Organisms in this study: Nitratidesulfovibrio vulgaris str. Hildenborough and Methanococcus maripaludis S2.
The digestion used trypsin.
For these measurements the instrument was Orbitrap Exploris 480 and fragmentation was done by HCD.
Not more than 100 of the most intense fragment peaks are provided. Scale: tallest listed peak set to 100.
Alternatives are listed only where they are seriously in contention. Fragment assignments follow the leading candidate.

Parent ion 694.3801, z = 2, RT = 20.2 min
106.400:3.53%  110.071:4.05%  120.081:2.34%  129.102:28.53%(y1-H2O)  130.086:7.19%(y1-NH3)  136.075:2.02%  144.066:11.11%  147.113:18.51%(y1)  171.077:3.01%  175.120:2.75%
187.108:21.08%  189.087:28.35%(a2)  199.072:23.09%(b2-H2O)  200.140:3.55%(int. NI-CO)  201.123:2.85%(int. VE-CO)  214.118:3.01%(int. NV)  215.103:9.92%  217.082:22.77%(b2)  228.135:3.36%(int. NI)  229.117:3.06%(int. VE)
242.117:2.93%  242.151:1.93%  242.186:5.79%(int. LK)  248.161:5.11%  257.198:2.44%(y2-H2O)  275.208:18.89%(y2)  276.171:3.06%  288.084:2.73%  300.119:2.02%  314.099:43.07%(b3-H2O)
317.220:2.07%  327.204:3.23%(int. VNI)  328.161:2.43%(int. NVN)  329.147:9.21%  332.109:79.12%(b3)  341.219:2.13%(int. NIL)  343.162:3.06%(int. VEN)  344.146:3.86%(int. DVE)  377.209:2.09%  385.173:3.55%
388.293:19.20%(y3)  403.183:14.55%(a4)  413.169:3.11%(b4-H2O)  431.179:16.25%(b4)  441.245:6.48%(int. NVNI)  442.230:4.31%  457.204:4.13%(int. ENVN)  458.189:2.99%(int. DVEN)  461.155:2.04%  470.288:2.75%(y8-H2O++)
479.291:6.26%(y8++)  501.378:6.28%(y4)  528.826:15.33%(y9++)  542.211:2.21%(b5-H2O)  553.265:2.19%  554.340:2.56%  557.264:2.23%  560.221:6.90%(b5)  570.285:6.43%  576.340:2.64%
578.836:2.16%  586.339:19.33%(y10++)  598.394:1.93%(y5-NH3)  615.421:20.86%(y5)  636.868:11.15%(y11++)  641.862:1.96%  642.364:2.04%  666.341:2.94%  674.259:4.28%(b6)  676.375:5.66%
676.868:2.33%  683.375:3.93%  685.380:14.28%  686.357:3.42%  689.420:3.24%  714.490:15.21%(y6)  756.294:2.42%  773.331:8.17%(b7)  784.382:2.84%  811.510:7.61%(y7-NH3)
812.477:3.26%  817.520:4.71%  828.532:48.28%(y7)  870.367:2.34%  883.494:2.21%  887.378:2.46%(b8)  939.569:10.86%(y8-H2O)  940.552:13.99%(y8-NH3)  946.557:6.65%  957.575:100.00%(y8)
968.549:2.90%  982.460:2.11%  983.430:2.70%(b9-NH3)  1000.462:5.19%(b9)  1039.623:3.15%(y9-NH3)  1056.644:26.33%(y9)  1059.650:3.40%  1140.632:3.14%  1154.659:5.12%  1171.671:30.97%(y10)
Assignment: DTDVENVNILKK
Match confidence: 0.99
Elemental formula: C59H102N16O22
Error: +7.3 ppm
Matched intensity: 79%
Backbone bonds with an ion: 11 of 11
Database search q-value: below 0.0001
Source protein: Flavoprotein related protein (MMP1167, Q6LY26)
Neutral mass: 1386.746 Da
Residues the ladder does not order: none
Probable second peptide in the scan: DVNLEKLAKETK [z=2] - b2 215.103 | y2 248.161 | b3 329.147 | b4 442.230 | y5 576.340 | y6 689.420 | y7 817.520 | b8 883.494 | y8 946.557 | y9 1059.650 | b10 1140.632